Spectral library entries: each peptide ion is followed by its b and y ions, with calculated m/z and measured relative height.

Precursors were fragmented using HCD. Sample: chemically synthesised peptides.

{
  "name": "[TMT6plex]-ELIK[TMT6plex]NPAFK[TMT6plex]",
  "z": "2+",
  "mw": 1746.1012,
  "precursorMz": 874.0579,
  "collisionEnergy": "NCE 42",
  "ions": [[359.21,0.84,"b1"],[376.28,0.44,"y1"],[471.82,0.06,"b4++"],[472.30,1.00,"b2"],[523.34,0.30,"y2"],[528.84,0.16,"b5++"],[577.37,0.03,"b6++"],[581.87,0.04,"y6++"],[585.38,0.46,"b3"],[594.38,0.08,"y3"],[612.89,0.07,"b7++"],[638.41,0.02,"y7++"],[691.43,0.72,"y4"],[694.96,0.05,"y8++"],[805.48,0.22,"y5"],[942.64,0.23,"b4"],[1056.68,0.34,"b5"],[1153.73,0.03,"b6"],[1162.73,0.06,"y6"],[1224.77,0.05,"b7"],[1275.82,0.02,"y7"],[1371.84,0.03,"b8"],[1388.90,0.03,"y8"]]
}

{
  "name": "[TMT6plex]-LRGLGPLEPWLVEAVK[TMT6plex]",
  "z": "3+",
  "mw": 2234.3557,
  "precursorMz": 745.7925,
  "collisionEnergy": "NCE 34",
  "ions": [[238.18,0.01,"y2++"],[343.25,0.02,"b1"],[363.74,0.01,"b5++"],[376.28,0.46,"y1"],[387.75,0.01,"y5++"],[412.27,0.03,"b6++"],[468.81,0.09,"b7++"],[475.34,0.37,"y2"],[499.36,0.01,"b2"],[533.33,0.76,"b8++"],[546.38,0.49,"y3"],[581.86,0.54,"b9++"],[585.86,0.13,"y8++"],[669.46,0.01,"b4"],[674.90,0.68,"b10++"],[675.42,1.00,"y4"],[726.48,0.02,"b5"],[731.44,0.72,"b11++"],[774.49,0.45,"y5"],[780.98,0.28,"b12++"],[845.50,0.20,"b13++"],[881.02,0.09,"b14++"],[887.58,0.13,"y6"],[930.55,0.02,"b15++"],[936.62,0.03,"b7"],[1065.66,0.20,"b8"],[1073.66,0.03,"y7"],[1170.71,0.07,"y8"],[1348.79,0.02,"b10"]]
}

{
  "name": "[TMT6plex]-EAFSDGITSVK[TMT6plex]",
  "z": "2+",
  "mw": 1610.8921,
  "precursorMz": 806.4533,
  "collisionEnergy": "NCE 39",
  "ions": [[359.21,0.92,"b1"],[376.28,1.00,"y1"],[430.25,0.73,"b2"],[475.34,0.28,"y2"],[562.38,0.39,"y3"],[577.32,0.44,"b3"],[663.42,0.50,"y4"],[776.51,0.06,"y5"],[779.38,0.95,"b5"],[833.53,0.67,"y6"],[836.40,0.43,"b6"],[948.56,0.12,"y7"],[949.48,0.24,"b7"],[1035.59,0.17,"y8"],[1050.53,0.12,"b8"],[1137.56,0.12,"b9"],[1182.66,0.12,"y9"],[1236.63,0.06,"b10"],[1253.69,0.14,"y10"]]
}

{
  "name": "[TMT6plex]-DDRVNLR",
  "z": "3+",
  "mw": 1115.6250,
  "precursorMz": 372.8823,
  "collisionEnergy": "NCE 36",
  "ions": [[175.12,0.86,"y1"],[288.20,0.23,"y2"],[308.67,0.24,"b3++"],[329.21,0.50,"y5++"],[345.20,0.72,"b1"],[358.20,0.04,"b4++"],[386.72,1.00,"y6++"],[402.25,0.50,"y3"],[415.22,0.33,"b5++"],[460.22,0.36,"b2"],[501.31,0.41,"y4"]]
}

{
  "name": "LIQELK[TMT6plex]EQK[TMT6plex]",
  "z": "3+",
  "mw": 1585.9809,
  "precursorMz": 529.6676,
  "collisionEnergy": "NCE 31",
  "ions": [[227.18,0.12,"b2"],[355.23,0.07,"b3"],[376.28,0.30,"y1"],[477.81,0.01,"b6++"],[484.28,0.07,"b4"],[495.82,0.36,"y4++"],[504.33,0.13,"y2"],[552.36,0.34,"y5++"],[597.36,0.01,"b5"],[616.88,0.52,"y6++"],[633.38,0.21,"y3"],[680.91,1.00,"y7++"],[737.46,0.07,"y8++"]]
}

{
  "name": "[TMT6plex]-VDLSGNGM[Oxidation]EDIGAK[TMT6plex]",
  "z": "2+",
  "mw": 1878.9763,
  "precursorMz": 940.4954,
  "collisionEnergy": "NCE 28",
  "ions": [[329.24,0.37,"b1"],[376.28,0.43,"y1"],[444.27,0.96,"b2"],[447.31,0.13,"y2"],[504.33,0.56,"y3"],[557.35,0.33,"b3"],[617.42,1.00,"y4"],[644.38,0.26,"b4"],[701.40,0.10,"b5"],[732.45,0.17,"y5"],[815.45,0.16,"b6"],[861.49,0.09,"y6"],[872.47,0.10,"b7"],[1008.52,0.03,"y7"],[1019.50,0.04,"b8"],[1065.54,0.09,"y8"],[1148.55,0.05,"b9"],[1179.59,0.03,"y9"],[1236.61,0.07,"y10"],[1263.57,0.25,"b10"],[1323.64,0.08,"y11"],[1376.66,0.04,"b11"],[1436.73,0.09,"y12"],[1504.72,0.03,"b13"],[1551.75,0.04,"y13"]]
}

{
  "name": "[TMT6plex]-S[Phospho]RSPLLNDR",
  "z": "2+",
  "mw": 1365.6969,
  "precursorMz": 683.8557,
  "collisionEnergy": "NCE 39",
  "ions": [[175.12,1.00,"y1"],[290.15,0.05,"y2"],[364.21,0.03,"y6++"],[397.17,0.01,"b1"],[404.19,0.04,"y3"],[485.78,0.02,"y8++"],[517.27,0.05,"y4"],[539.29,0.03,"b7++"],[630.36,0.02,"y5"],[727.41,0.17,"y6"],[814.44,0.14,"y7"],[1077.57,0.14,"b7"]]
}

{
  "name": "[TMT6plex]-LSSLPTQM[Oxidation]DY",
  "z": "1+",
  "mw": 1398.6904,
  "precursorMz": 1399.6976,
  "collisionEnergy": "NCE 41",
  "ions": [[182.08,0.02,"y1"],[297.11,0.04,"y2"],[343.25,0.45,"b1"],[430.29,0.72,"b2"],[517.32,1.00,"b3"],[630.40,0.30,"b4"],[727.46,0.03,"b5"],[828.50,0.04,"b6"],[956.56,0.02,"b7"]]
}

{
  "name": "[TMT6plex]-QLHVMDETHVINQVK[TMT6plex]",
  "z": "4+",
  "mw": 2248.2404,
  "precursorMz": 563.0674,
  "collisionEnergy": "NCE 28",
  "ions": [[304.69,0.64,"b3++"],[354.22,0.32,"b4++"],[359.23,0.05,"y4++"],[376.28,0.82,"y1"],[419.74,0.05,"b5++"],[440.89,1.00,"b9+++"],[471.31,0.18,"b2"],[473.91,0.64,"b10+++"],[475.34,0.55,"y2"],[477.26,0.09,"b6++"],[511.61,0.23,"b11+++"],[541.78,0.14,"b7++"],[549.62,0.41,"b12+++"],[592.30,0.64,"b8++"],[603.40,0.27,"y3"],[608.37,0.23,"b3"],[660.83,0.55,"b9++"],[706.39,0.09,"y10++"],[710.37,0.23,"b10++"],[717.45,0.55,"y4"],[766.91,0.09,"b11++"],[771.91,0.32,"y11++"],[821.45,0.09,"y12++"],[823.93,0.09,"b12++"],[830.53,0.23,"y5"],[887.96,0.05,"b13++"]]
}

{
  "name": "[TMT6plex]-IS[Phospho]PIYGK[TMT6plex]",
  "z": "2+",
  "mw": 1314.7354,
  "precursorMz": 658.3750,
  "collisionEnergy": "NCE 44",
  "ions": [[343.25,0.71,"b1"],[376.28,0.65,"y1"],[433.30,0.90,"y2"],[510.25,0.03,"b2"],[596.36,1.00,"y3"],[709.44,0.17,"y4"],[806.50,0.62,"y5"]]
}